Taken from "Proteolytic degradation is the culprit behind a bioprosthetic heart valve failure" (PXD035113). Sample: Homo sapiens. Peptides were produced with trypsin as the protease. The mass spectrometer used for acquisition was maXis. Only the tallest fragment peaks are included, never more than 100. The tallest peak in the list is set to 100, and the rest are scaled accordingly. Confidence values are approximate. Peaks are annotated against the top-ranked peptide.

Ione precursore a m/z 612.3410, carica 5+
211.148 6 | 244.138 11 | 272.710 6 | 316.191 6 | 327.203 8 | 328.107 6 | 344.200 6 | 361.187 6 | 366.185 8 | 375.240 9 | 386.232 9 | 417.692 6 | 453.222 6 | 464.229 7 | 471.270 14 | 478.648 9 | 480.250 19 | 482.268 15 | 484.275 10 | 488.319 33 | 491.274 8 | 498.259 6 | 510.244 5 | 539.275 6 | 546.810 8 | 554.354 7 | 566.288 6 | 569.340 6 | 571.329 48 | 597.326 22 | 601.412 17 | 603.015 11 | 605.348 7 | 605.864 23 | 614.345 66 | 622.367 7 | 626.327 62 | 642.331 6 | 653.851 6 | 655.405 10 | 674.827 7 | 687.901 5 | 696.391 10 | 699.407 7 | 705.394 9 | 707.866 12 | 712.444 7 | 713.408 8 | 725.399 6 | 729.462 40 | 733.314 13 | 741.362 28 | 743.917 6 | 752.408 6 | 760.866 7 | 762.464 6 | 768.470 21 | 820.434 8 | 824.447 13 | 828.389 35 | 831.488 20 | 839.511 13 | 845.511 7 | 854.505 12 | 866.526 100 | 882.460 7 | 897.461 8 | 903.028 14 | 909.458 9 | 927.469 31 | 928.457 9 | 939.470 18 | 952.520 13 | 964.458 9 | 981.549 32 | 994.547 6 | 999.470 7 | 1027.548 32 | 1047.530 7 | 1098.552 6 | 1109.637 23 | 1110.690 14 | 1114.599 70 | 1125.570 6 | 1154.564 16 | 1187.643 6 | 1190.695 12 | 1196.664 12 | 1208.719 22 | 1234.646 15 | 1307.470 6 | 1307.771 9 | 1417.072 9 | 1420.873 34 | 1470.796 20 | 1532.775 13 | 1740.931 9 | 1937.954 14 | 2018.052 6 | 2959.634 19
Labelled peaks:
mz,ion
375.240,y3 +VTR
488.319,y4 +I
601.412,y5 +L
729.462,y6 +Q
866.526,y7 +H
981.549,y8 +N(+0.98)
491.274,y8 2+
1109.637,y9 +K
1208.719,y10 +V
1307.771,y11 +V
1420.873,y12 +L
854.505,y15 2+ +DAT
903.028,y16 2+ +P
571.329,b5
725.399,b7 +PG
927.469,b9 +SD
464.229,b9 2+
1125.570,b11 +PT
712.444,y6-NH3
482.268,y8-H2O 2+
546.810,y9-NH3 2+
1190.695,y10-H2O
1470.796,y27-H2O 2+
909.458,b9-H2O
327.203,internal PTK
498.259,internal PDATL
597.326,internal PDATLV
Leading candidate: VSDIRPGSDPTKPDATLVVKN(+0.98)HQLIVTR
How sure: firm
Calculated mass: 3056.6618 Da | Mass error: +2.2 ppm | Matched intensity: 38% | Bonds covered: 16 of 27 | Organism: Homo sapiens | Neutral mass: 3056.669 Da | Stretches of unproven order: V1-R5, P6-G7, S8-D9, P10-T11, D14-T16, V26-R28